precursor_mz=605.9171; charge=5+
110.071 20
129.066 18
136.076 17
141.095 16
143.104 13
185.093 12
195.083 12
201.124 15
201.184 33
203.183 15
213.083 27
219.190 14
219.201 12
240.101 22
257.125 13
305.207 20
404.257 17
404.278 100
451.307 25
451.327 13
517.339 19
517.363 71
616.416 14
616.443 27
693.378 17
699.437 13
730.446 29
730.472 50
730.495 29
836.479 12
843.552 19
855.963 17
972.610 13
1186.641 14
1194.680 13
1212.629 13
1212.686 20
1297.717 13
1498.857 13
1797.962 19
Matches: {"(itraq8)-VLVNIEQQSPDIAQGVHGHM(ox)TK(itraq8)": "90%"}
Modifications: an iTRAQ 8-plex tag on the N-terminus, oxidation on M20 and an iTRAQ 8-plex tag on K22
Calculated monoisotopic mass: 3024.6276 Da
Error: -25.9 ppm
Share of listed intensity explained: 49%
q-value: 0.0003
Order not fixed by the main ion series: P10-I12, A13-Q14, G15-G18, H19-T21
Annotated peaks: immonium H = 110.071; int SP = 185.093; int QQ = 257.125; b1 = 404.278; y1 = 451.327; b2 = 517.363; b3 = 616.443; y10++ = 693.378; b4 = 730.472; y4 = 836.479; b5 = 843.552; y13++ = 855.963; b6 = 972.610; y8 = 1186.641; b9-H2O = 1297.717; y14 = 1797.962

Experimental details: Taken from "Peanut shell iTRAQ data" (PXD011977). Sample species: Arachis hypogaea. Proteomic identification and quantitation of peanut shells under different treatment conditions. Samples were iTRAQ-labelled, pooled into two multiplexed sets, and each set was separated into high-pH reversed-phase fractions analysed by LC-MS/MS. Sample conditions: run type: fraction series; material: shell; extract: high-pH reversed-phase peptide fraction; itraq channels: mixed treatment conditions. The protease used was trypsin. Spectra were acquired on TripleTOF 5600.